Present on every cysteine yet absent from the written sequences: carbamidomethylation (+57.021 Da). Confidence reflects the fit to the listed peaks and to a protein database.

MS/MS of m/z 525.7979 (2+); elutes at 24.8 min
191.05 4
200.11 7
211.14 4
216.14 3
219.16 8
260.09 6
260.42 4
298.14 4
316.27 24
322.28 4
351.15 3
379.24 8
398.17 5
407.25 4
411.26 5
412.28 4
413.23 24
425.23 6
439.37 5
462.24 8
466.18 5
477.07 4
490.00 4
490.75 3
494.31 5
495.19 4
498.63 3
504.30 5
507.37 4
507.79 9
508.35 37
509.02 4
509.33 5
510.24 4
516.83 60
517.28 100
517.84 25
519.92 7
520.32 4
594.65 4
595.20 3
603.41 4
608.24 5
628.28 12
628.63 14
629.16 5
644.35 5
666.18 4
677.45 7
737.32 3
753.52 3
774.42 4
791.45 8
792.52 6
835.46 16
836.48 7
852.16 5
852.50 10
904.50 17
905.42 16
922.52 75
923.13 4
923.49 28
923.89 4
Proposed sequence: KSGTGNVFIK (confidence 0.95)
PTMs: none
Formula: C47H79N13O14
Calculated mass: 1049.5869 Da
Precursor error: -5.4 ppm
Backbone bonds with an ion: 6 of 9
Protein: Polyadenylate-binding protein (AB1Y20_007523, A0AB34IY51)
Protein's organism: Prymnesium parvum
Observed mass: 1049.581 Da
Fragment annotation: 922.52 = y9+, 516.83 = prec-H2O++, 413.23 = b5-H2O+, 904.50 = b9+, 835.46 = y8+, 791.45 = b8+, 677.45 = y6+, 836.48 = y8+ 13C, 644.35 = b7+, 774.42 = b8-NH3+, 603.41 = y5-NH3+, 407.25 = y3+, 216.14 = b2+

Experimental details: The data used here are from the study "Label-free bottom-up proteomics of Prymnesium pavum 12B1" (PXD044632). Species: Prymnesium parvum. Sample details: strain: 12B1; material: lyophilized cell pellet; extract: tryptic peptides (urea/SDS lysate). The sample was digested using trypsin. Note that the data were acquired on Orbitrap Fusion with CID fragmentation. MS2 resolution: low (0.5 m/z tolerance).